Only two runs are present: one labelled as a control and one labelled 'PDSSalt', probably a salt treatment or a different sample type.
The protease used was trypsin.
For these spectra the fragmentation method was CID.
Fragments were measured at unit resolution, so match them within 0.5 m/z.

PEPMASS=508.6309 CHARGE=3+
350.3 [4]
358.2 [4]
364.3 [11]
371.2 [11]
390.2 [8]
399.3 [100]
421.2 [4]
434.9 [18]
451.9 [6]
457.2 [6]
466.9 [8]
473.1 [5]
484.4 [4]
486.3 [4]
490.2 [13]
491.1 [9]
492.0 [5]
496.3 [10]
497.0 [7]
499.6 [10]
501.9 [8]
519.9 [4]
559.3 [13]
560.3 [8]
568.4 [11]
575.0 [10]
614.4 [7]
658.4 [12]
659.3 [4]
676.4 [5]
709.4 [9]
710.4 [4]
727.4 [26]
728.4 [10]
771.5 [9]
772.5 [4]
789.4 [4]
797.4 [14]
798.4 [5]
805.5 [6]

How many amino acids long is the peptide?
It has 15 residues.

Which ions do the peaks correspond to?
m/z 364.3: b8^2
m/z 371.2: y3
m/z 399.3: y7^2
m/z 484.4: y9^2
m/z 486.3: b5
m/z 519.9: y10^2
m/z 614.4: b7
m/z 676.4: y13^2
m/z 709.4: b8-H2O
m/z 710.4: b8-H2O 13C
m/z 727.4: b8
m/z 728.4: b8 13C
m/z 797.4: y7
m/z 798.4: y7 13C

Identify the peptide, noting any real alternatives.
1. TASLLAGIPETVPVR [confident, 99%]

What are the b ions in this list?
b5, b7 and b8.